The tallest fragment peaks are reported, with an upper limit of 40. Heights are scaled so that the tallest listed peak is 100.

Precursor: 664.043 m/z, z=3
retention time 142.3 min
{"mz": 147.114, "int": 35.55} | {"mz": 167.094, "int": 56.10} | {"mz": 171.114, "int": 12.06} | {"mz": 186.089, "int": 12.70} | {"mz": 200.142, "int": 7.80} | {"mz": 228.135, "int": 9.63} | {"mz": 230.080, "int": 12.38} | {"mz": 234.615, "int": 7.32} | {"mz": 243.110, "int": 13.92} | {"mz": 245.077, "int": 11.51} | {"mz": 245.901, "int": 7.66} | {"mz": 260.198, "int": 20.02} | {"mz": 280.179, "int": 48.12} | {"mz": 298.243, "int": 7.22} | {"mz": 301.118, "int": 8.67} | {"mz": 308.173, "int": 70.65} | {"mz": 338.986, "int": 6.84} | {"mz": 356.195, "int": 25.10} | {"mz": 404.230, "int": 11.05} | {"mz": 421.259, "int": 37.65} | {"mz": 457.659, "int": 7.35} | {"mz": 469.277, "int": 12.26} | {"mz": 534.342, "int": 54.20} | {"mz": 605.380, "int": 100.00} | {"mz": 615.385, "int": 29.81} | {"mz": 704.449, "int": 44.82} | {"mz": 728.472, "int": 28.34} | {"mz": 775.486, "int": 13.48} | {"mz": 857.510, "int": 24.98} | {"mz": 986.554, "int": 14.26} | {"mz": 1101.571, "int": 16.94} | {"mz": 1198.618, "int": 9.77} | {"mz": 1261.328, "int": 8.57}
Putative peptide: [+57.0215]-HILLAVANDEELNQLLK
Assignment confidence: tentative, 60%
Competing matches: H[+57.0215]ILLAVANDEELNQLLK (doubtful, 15%)
The doubt is over which residue is modified.
What each peak is for the first candidate: y1 (147.11), a1 (167.09), int AV (171.11), int AN (186.09), int LN-CO (200.14), int LN (228.14), int ND (230.08), int NQ (243.11), int DE (245.08), y2 (260.20), a2 (280.18), int AND (301.12), b2 (308.17), int LNQ (356.20), b3 (421.26), int LNQL (469.28), b4 (534.34), b5 (605.38), y5 (615.39), b6 (704.45), y6 (728.47), b7 (775.49), y7 (857.51), y8 (986.55)

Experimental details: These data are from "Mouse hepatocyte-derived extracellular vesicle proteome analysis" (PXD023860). The sample was obtained from Mus musculus. Sample details: strain: AML12; material: extracellular vesicles from hepatocyte conditioned medium; genotype: wild type; medium: serum-free medium; time: 48 h conditioning; extract: ultracentrifugation EV pellet. Proteolytic enzyme: trypsin. Measurements were performed with Q Exactive as the instrument.